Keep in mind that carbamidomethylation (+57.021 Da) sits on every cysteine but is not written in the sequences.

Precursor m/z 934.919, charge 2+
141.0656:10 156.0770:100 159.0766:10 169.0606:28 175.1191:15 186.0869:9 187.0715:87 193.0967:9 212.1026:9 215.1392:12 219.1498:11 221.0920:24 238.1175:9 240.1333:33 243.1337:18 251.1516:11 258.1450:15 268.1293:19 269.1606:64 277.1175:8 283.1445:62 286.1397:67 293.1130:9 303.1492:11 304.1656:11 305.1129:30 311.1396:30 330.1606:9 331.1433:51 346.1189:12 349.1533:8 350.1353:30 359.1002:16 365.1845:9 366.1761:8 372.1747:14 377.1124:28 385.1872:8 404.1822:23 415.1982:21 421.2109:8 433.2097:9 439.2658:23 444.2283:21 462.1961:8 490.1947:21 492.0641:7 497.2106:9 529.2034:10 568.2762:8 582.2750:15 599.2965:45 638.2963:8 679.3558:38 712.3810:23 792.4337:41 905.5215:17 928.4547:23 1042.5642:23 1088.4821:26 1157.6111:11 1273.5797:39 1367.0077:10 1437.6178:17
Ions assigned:
156.0770: y1
269.1606: y2
439.2658: y4
599.2965: y5
712.3810: y6
928.4547: y8
1088.4821: y9
187.0715: b2
286.1397: b3
433.2097: b4
251.1516: y2-H2O
169.0606: b2-H2O
268.1293: b3-H2O
415.1982: b4-H2O
159.0766: a2
258.1450: a3
186.0869: internal GQ
193.0967: internal YG-CO
215.1392: internal EI-CO
221.0920: internal YG
243.1337: internal EI
283.1445: internal FY-CO
304.1656: internal GVF
311.1396: internal FY
331.1433: internal ICG
346.1189: internal GQC
349.1533: internal YGQ
359.1002: internal CSE-H2O
377.1124: internal CSE
444.2283: internal ICGI
490.1947: internal CSEI
Top hit: EGVFYGQCSEICGILH
Certainty: 99%
Chemical formula: C81H121N21O26S2
Bonds covered: 10 of 15
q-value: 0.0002
Organism: Madurella mycetomatis

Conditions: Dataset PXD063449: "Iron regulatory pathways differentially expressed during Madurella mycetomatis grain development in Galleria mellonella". Source organism: Madurella mycetomatis. Peptides were generated by digestion with trypsin. Fragmentation: HCD; instrument: Q Exactive.